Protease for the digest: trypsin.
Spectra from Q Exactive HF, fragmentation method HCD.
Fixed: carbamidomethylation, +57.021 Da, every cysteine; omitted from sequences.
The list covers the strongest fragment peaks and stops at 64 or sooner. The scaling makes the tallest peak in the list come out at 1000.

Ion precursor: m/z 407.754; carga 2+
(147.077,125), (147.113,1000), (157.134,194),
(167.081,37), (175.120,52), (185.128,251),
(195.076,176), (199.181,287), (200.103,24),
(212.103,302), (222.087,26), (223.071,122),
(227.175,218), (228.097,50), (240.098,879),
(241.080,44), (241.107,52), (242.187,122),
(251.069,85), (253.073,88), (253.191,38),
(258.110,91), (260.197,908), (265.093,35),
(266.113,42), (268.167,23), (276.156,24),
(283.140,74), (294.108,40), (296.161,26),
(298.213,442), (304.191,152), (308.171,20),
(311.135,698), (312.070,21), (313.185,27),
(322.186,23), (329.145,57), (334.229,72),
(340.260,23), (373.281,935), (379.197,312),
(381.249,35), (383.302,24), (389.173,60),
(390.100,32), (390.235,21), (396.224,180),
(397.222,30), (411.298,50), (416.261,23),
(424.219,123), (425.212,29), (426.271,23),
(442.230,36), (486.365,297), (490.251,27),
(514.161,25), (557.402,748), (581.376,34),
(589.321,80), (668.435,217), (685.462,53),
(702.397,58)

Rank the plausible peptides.
EQAILLK, probability 0.99

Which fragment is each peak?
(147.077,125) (?), (147.113,1000) (y1), (157.134,194) (int. AI-28),
(167.081,37) (?), (175.120,52) (?), (185.128,251) (int. AI),
(195.076,176) (?), (199.181,287) (int. IL-28), (200.103,24) (int. QA),
(212.103,302) (?), (222.087,26) (?), (223.071,122) (?),
(227.175,218) (int. IL), (228.097,50) (?), (240.098,879) (b2-18),
(241.080,44) (b2-17), (241.107,52) (?), (242.187,122) (y2-18),
(251.069,85) (?), (253.073,88) (?), (253.191,38) (?),
(258.110,91) (b2), (260.197,908) (y2), (265.093,35) (?),
(266.113,42) (?), (268.167,23) (?), (276.156,24) (?),
(283.140,74) (?), (294.108,40) (?), (296.161,26) (?),
(298.213,442) (int. AIL), (304.191,152) (?), (308.171,20) (?),
(311.135,698) (b3-18), (312.070,21) (?), (313.185,27) (int. QAI),
(322.186,23) (?), (329.145,57) (b3), (334.229,72) (?),
(340.260,23) (int. ILL), (373.281,935) (y3), (379.197,312) (?),
(381.249,35) (?), (383.302,24) (?), (389.173,60) (?),
(390.100,32) (?), (390.235,21) (?), (396.224,180) (?),
(397.222,30) (?), (411.298,50) (int. AILL), (416.261,23) (?),
(424.219,123) (b4-18), (425.212,29) (?), (426.271,23) (int. QAIL),
(442.230,36) (b4), (486.365,297) (y4), (490.251,27) (?),
(514.161,25) (?), (557.402,748) (y5), (581.376,34) (?),
(589.321,80) (?), (668.435,217) (y6-17), (685.462,53) (y6),
(702.397,58) (?)